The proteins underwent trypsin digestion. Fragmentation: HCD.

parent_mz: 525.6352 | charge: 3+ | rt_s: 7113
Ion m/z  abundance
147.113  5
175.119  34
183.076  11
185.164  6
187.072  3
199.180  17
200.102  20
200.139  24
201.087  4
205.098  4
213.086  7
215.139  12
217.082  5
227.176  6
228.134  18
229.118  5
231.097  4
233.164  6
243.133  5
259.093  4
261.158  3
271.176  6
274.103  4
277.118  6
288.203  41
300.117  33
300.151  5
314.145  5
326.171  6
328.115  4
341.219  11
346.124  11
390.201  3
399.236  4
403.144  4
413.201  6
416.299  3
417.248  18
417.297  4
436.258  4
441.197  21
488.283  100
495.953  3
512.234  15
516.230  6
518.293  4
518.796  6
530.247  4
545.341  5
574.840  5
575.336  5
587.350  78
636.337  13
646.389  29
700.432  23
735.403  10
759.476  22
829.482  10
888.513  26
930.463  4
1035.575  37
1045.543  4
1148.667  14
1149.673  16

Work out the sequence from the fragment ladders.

The neutral mass is 1573.884 Da for the 3+ precursor at m/z 525.6352.

y ions in order from the C-terminus, measured from water plus a proton (19.018):
y1 175.119: +156.101 = R
y3 416.299: +241.180 = a gap (could be K + L/I, in either order)
y4 545.341: +129.042 = E
y5 646.389: +101.048 = T
y6 759.476: +113.087 = L/I
y7 888.513: +129.037 = E
y8 1035.575: +147.062 = F
y9 1148.667: +113.092 = L/I
Between the last y ion and the whole peptide (MH+): 426.22 = unidentified residues

Stepping through the b ions from the N-terminus, beginning from a proton (1.007):
b2 200.102: +199.095 = a gap (could be A + Q, in either order)
b3 314.145: +114.043 = N

The complement of y 1148.667 lies 113.09 from b 314.145: L/I

From these steps alone: [199.095 Da]NLLFELTE[241.180 Da]R. L stands for leucine or isoleucine, which have the same mass.

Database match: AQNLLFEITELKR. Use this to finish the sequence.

Gap 199.095 -> AQ (199.096)
Gap 241.180 -> LK (241.179)
Peptide mass: 1573.883 Da (calculated).

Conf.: 98%
Peak identities: 175.119 = y1 | 416.299 = y3 | 545.341 = y4 | 646.389 = y5 | 759.476 = y6 | 888.513 = y7 | 1035.575 = y8 | 518.293 = y8++ | 1148.667 = y9 | 574.840 = y9++ | 200.102 = b2 | 314.145 = b3 | 200.139 = y3-NH3++ | 183.076 = b2-NH3 | 341.219 = internal NLL | 390.201 = internal LFE | 575.336 = y9++ isotope | 1149.673 = y9 isotope
Likely also present: ETIDASEELVAEIR (3+), giving 231.097 = b2 | 288.203 = y2 | 417.248 = y3 | 488.283 = y4 | 530.247 = b5 | 587.350 = y5 | 700.432 = y6 | 829.482 = y7